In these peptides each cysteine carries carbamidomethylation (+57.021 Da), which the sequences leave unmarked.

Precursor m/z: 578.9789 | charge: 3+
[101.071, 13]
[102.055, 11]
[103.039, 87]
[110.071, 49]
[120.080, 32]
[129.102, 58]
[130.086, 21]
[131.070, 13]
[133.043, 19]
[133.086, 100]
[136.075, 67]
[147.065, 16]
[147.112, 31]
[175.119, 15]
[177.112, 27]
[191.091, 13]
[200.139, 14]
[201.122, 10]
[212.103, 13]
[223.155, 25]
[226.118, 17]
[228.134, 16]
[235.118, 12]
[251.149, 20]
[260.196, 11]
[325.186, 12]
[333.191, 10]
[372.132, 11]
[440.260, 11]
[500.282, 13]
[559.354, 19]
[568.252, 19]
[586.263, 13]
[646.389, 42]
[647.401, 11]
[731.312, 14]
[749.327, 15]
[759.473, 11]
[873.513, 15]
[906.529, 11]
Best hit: CPNLTYLNLSGNKIK
Confidence in the match: high
Mods: only the fixed ones
Calculated mass: 1733.9134 Da
Explained intensity: 40%
Backbone bonds with an ion: 9 of 14
From protein: Acidic leucine-rich nuclear phosphoprotein 32 family member E (Anp32e, P97822)
Residues: 87-101
Observed mass: 1733.915 Da
Order not shown by the fragments: C1-N3, L4-T5, G11-K13
Matched peaks:
129.102 y1-H2O
130.086 y1-NH3
133.043 a1
136.075 immonium Y
147.112 y1
260.196 y2
325.186 int PNL
372.132 b3
559.354 y5
568.252 b5-H2O
586.263 b5
646.389 y6
731.312 b6-H2O
749.327 b6
759.473 y7
873.513 y8

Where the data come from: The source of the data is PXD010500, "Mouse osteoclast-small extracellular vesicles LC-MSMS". The sample analysed here came from Mus musculus. Cleaved with trypsin. The data come from Q Exactive.